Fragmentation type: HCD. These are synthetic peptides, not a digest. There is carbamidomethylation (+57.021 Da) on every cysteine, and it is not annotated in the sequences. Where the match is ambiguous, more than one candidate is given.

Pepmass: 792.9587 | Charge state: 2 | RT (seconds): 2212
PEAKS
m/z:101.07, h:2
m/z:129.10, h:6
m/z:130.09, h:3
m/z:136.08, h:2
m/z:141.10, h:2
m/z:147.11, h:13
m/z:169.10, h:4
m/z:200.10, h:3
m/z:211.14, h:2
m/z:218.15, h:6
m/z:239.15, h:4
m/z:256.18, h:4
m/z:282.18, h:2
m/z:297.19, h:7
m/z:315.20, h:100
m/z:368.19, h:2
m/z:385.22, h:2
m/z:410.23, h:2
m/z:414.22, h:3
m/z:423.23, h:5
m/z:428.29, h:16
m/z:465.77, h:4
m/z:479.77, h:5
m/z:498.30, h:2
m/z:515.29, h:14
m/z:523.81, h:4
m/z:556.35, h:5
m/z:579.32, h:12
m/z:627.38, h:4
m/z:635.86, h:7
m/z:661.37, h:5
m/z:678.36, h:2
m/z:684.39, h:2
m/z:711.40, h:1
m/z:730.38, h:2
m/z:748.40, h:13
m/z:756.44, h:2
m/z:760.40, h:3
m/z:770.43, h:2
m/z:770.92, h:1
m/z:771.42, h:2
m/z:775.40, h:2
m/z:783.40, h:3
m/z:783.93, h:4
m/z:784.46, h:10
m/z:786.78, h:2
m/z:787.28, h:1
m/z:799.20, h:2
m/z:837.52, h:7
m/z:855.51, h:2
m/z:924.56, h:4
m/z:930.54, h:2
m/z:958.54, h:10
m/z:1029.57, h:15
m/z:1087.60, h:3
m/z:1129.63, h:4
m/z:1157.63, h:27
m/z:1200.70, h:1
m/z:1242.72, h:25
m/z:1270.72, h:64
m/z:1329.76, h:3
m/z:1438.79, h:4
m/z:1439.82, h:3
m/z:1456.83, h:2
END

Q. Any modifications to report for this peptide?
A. No modifications to list.

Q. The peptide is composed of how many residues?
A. Number of residues: 14.

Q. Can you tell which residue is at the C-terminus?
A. K (lysine).

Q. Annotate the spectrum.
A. 147.11 -> y1 +K, 218.15 -> y2 +A, 315.20 -> y3 +P, 428.29 -> y4 +L, 556.35 -> y5 +Q, 627.38 -> y6 +A, 837.52 -> y8 +PL, 924.56 -> y9 +S, 1200.70 -> y11 +LY, 256.18 -> b2 +VR, 385.22 -> b3 +E, 498.30 -> b4 +L, 661.37 -> b5 +Y, 748.40 -> b6 +S, 423.23 -> b7^2 +P, 958.54 -> b8 +L, 479.77 -> b8^2, 1029.57 -> b9 +A, 515.29 -> b9^2, 1157.63 -> b10 +Q, 579.32 -> b10^2, 1270.72 -> b11 +L, 635.86 -> b11^2, 684.39 -> b12^2 +P, 129.10 -> y1-H2O, 130.09 -> y1-NH3, 297.19 -> y3-H2O, 239.15 -> b2-NH3, 368.19 -> b3-NH3, 414.22 -> b7-H2O^2, 711.40 -> b13-NH3^2, 930.54 -> a8, 1129.63 -> a10, 1242.72 -> a11, 141.10 -> int PA-CO, 169.10 -> int PA, 200.10 -> int AQ, 211.14 -> int PL, 282.18 -> int PLA, 101.07 -> imm(Q), 136.08 -> imm(Y)

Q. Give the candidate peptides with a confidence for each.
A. VRELYSPLAQLPAK
Confidence in the match: confident

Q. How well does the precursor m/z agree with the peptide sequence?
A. A theoretical m/z of 792.9590 puts the error at -0.4 ppm.

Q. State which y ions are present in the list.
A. y1, y2, y3, y4, y5, y6, y8, y9 and y11.

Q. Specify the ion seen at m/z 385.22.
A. You are looking at b3 at m/z 385.22, which corresponds to the first 3 residues (VRE), charge 1+.